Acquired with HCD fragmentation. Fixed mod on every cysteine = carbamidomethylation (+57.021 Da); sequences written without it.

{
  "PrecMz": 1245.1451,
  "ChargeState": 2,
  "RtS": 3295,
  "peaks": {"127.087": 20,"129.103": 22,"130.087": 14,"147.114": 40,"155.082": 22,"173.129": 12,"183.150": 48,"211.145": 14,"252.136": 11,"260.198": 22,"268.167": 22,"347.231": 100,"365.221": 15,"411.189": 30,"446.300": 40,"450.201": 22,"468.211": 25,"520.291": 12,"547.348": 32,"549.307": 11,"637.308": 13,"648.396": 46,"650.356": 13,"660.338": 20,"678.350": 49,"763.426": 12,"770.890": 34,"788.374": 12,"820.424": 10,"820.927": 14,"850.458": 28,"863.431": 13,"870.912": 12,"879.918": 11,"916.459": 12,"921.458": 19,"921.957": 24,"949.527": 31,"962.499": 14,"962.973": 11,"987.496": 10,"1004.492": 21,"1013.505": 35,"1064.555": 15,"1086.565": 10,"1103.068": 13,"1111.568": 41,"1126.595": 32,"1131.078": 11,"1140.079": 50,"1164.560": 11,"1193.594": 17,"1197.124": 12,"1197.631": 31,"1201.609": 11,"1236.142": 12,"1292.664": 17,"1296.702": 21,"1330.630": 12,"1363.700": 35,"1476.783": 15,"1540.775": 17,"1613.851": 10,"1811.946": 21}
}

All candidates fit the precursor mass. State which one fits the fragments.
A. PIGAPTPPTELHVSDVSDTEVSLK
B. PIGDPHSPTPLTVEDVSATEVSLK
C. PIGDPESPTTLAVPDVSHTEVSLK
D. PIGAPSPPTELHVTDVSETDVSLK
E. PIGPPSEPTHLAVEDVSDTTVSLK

E - PIGPPSEPTHLAVEDVSDTTVSLK.

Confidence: very strong
Identified fragments: 147.114 = y1, 260.198 = y2, 347.231 = y3, 446.300 = y4, 547.348 = y5, 648.396 = y6, 763.426 = y7, 850.458 = y8, 949.527 = y9, 1064.555 = y10, 1193.594 = y11, 1292.664 = y12, 1363.700 = y13, 1476.783 = y14, 1613.851 = y15, 1811.946 = y17, 1111.568 = y21(2+), 1140.079 = y22(2+), 211.145 = b2, 268.167 = b3, 365.221 = b4, 549.307 = b6, 678.350 = b7, 1013.505 = b10, 1126.595 = b11, 1197.631 = b12, 1296.702 = b13, 1540.775 = b15, 770.890 = b15(2+), 820.424 = b16(2+), 921.458 = b18(2+), 129.103 = y1-H2O, 130.087 = y1-NH3, 1131.078 = y22-H2O(2+), 660.338 = b7-H2O, 962.973 = b19-H2O(2+), 183.150 = a2, 650.356 = a7, 1236.142 = prec-H2O(2+), 127.087 = int GP-CO, 155.082 = int GP, 252.136 = int GPP, 411.189 = int PPSE, 520.291 = int PTHLA, 820.927 = b16(2+)+i, 921.957 = b18(2+)+i